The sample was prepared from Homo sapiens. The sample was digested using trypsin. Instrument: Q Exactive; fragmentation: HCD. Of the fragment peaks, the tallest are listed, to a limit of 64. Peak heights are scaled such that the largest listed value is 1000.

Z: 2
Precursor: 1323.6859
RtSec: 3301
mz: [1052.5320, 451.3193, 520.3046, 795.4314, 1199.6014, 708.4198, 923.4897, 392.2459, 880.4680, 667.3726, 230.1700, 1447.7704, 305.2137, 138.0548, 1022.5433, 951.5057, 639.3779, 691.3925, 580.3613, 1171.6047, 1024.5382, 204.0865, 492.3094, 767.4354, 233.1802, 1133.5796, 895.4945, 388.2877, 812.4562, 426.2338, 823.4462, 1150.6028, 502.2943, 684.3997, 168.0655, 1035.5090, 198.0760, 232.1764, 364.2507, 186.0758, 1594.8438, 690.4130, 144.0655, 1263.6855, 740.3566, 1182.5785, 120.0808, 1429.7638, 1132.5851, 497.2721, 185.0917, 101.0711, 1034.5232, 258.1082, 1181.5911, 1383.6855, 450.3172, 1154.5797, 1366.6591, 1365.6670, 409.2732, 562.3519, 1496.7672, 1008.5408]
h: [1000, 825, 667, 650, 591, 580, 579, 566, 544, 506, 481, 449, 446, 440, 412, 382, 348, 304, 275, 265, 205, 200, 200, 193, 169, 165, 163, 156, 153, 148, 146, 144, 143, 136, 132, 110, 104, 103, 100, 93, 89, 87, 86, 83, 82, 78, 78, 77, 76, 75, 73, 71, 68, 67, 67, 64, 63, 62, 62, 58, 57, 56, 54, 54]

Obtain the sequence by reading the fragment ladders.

Precursor m/z 1323.6859, charge 2+, neutral mass 2645.357 Da.

From the C-terminus, the y series, with water plus one proton (19.018) as its origin:
y1 451.3193: +432.3015 = K(+304.21)
y2 580.3613: +129.0420 = E
y3 708.4198: +128.0585 = Q
y4 823.4462: +115.0264 = D
y5 880.4680: +57.0218 = G
y6 951.5057: +71.0377 = A
y7 1022.5433: +71.0376 = A
y8 1150.6028: +128.0595 = Q
y9 1263.6855: +113.0827 = L/I
y11 1447.7704: +184.0849 = a gap consistent with P + S
y12 1594.8438: +147.0734 = F
From: last y ion; to: whole peptide (MH+); difference: 1051.52 = a stretch that the mass alone does not identify

Start at 1.007 (a proton) and follow the b series from the N-terminus:
b1 392.2459: +391.2386 = S with the terminal +304.21
b2 520.3046: +128.0587 = Q
b3 667.3726: +147.0680 = F
b4 795.4314: +128.0588 = Q
b5 923.4897: +128.0583 = Q
b6 1052.5320: +129.0423 = E
b7 1199.6014: +147.0694 = F
b9 1383.6855: +184.0841 = a gap consistent with P + S
b10 1496.7672: +113.0817 = L/I

These steps get as far as (tmtpro)-SQFQQEF(184.0841 Da)LQAAGDQEK(tmtpro), leaving the gaps open. Leu and Ile weigh the same, so both are written L.

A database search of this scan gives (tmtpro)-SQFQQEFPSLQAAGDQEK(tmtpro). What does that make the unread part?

184.0841 Da is PS, whose residues add up to 184.085.
The peptide's calculated mass is 2645.358 Da.

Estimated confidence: 99%
Identified fragments: 451.3193 is y_1 | 580.3613 is y_2 | 708.4198 is y_3 | 823.4462 is y_4 | 880.4680 is y_5 | 951.5057 is y_6 | 1022.5433 is y_7 | 1150.6028 is y_8 | 1263.6855 is y_9 | 1447.7704 is y_11 | 1594.8438 is y_12 | 392.2459 is b_1 | 520.3046 is b_2 | 667.3726 is b_3 | 795.4314 is b_4 | 923.4897 is b_5 | 1052.5320 is b_6 | 1199.6014 is b_7 | 1383.6855 is b_9 | 1496.7672 is b_10 | 562.3519 is y_2-H2O | 690.4130 is y_3-H2O | 691.3925 is y_3-NH3 | 1132.5851 is y_8-H2O | 1133.5796 is y_8-NH3 | 1429.7638 is y_11-H2O | 502.2943 is b_2-H2O | 1034.5232 is b_6-H2O | 1035.5090 is b_6-NH3 | 1181.5911 is b_7-H2O | 1182.5785 is b_7-NH3 | 1365.6670 is b_9-H2O | 1366.6591 is b_9-NH3 | 364.2507 is a_1 | 492.3094 is a_2 | 639.3779 is a_3 | 767.4354 is a_4 | 895.4945 is a_5 | 1024.5382 is a_6 | 1171.6047 is a_7 | 185.0917 is internal-PS | 258.1082 is internal-QE | 426.2338 is internal-PSLQ | 497.2721 is internal-PSLQA | 101.0711 is immonium Q | 120.0808 is immonium F | 305.2137 is intact tag